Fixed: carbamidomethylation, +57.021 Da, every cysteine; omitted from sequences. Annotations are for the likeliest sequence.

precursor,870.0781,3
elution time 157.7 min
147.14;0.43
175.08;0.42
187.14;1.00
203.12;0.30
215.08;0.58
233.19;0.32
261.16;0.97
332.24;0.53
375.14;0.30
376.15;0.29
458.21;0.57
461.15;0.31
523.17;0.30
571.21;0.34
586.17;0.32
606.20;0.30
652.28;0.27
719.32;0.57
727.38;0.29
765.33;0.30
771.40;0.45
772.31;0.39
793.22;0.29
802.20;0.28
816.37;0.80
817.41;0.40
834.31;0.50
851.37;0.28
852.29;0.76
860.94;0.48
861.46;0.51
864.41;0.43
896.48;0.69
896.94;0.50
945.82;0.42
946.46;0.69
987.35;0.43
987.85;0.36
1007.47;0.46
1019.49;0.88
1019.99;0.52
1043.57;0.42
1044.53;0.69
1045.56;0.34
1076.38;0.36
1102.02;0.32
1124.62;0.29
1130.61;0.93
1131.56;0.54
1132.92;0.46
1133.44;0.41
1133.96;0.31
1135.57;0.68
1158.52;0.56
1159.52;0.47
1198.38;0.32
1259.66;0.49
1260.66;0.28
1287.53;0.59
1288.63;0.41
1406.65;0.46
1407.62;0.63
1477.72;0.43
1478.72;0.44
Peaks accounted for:
175.08: y1+
606.20: y4+
719.32: y5+
834.31: y6+
1044.53: y8+
523.17: y8++
1158.52: y10+
1287.53: y11+
896.48: y15++
1019.49: y17++
1076.38: y18++
1132.92: y19++
215.08: b2+
458.21: b4+
571.21: b5+
652.28: b11-H2O++
187.14: a2+
945.82: y16++ or b17++
864.41: p-H2O+++
1045.56: y8+ isotope
1159.52: y10+ isotope
1288.63: y11+ isotope
Assignment: DVENIM[Oxidation]VEEFVEGGPLDLFM[Oxidation]HR (prob. 99%)
Formula: C114H174N28O38S2; Monoisotopic mass: 2607.1985 Da; Error: +5.3 ppm; Share of listed intensity explained: 37%; Backbone bonds with an ion: 12 of 21; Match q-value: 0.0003; Source protein: Tyrosine-protein kinase JAK1 (Jak1, P52332); Taxon: Mus musculus; Measured neutral mass: 2607.212 Da

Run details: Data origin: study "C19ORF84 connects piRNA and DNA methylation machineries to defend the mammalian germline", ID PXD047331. Taxon: Mus musculus. Proteins were cut into peptides with trypsin. Setup: Orbitrap Fusion Lumos, HCD. Fragments were measured at unit resolution, so match them within 0.5 m/z.